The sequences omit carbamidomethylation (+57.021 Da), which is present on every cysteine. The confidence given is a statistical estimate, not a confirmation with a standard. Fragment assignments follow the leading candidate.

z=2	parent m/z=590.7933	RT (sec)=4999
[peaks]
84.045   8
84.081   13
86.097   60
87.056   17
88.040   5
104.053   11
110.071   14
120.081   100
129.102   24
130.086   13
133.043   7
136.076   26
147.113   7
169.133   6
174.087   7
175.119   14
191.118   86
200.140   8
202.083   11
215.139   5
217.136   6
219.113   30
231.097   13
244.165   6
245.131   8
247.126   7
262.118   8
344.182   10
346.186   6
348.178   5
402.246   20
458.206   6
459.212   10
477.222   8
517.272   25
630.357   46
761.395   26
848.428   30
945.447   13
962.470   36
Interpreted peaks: y1 +R at 175.12, y3 +NI at 402.25, y4 +D at 517.27, y5 +L at 630.36, y6 +M at 761.40, y7 +S at 848.43, y8 +N at 962.47, b2 +AF at 219.11, y8-NH3 at 945.45, a2 at 191.12, internal NS-CO at 174.09, internal NS at 202.08, internal ML-CO at 217.14, internal ML at 245.13, internal FN at 262.12, imm L/I at 86.10, imm N at 87.06, imm D at 88.04, imm M at 104.05, imm F at 120.08
Call: AFNSMLDNIR
P(correct): 0.99
PTMs: none
Molecular formula: C50H81N15O16S
Theoretical neutral mass: 1179.5706 Da
Cleavages seen: 7 of 9
Protein's organism: Nematostella vectensis
Precursor neutral mass: 1179.572 Da
Order not shown by the fragments: A1-F2, N8-I9

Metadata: In terms of species, the sample is from Nematostella vectensis. Protein digestion was performed with trypsin. Acquisition details: instrument Q Exactive, fragmentation HCD.